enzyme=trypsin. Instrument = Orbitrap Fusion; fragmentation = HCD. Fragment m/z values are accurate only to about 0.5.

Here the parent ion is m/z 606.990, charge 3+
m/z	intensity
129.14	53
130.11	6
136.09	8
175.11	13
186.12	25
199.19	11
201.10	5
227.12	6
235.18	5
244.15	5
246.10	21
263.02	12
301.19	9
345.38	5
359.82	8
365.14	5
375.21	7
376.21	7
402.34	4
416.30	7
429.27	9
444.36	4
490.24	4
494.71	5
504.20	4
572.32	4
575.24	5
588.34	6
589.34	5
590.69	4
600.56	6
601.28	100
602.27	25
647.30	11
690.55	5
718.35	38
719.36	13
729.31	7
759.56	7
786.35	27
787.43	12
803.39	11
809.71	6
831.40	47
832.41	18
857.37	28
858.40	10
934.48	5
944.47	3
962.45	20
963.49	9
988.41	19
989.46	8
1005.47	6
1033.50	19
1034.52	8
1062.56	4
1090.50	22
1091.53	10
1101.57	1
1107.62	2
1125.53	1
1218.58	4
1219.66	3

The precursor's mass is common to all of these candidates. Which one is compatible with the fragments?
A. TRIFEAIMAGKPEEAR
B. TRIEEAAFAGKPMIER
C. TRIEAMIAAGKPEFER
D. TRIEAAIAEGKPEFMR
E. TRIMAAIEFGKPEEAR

It's A: TRIFEAIMAGKPEEAR. How many b and y ions does each candidate match? 25 for A, 4 for B, 4 for C, 5 for D and 17 for E.

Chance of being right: 99%
Matched peaks: 175.11 y_1+, 186.12 b_3++, 246.10 y_2+, 301.19 y_5++, 359.82 b_6++, 365.14 y_6++, 375.21 y_3+, 416.30 b_7++, 429.27 y_8++, 490.24 a_4+, 494.71 y_9++, 504.20 y_4+, 601.28 y_5+, 602.27 y_5+ 13C, 647.30 b_5+, 718.35 b_6+, 719.36 b_6+ 13C, 729.31 y_6+, 786.35 y_7+, 803.39 a_7+, 831.40 b_7+, 832.41 b_7+ 13C, 857.37 y_8+, 858.40 y_8+ 13C, 944.47 b_8-H2O+, 962.45 b_8+, 963.49 b_8+ 13C, 988.41 y_9+, 989.46 y_9+ 13C, 1033.50 b_9+, 1034.52 b_9+ 13C, 1090.50 b_10+, 1091.53 b_10+ 13C, 1101.57 y_10+, 1218.58 b_11+, 1219.66 b_11+ 13C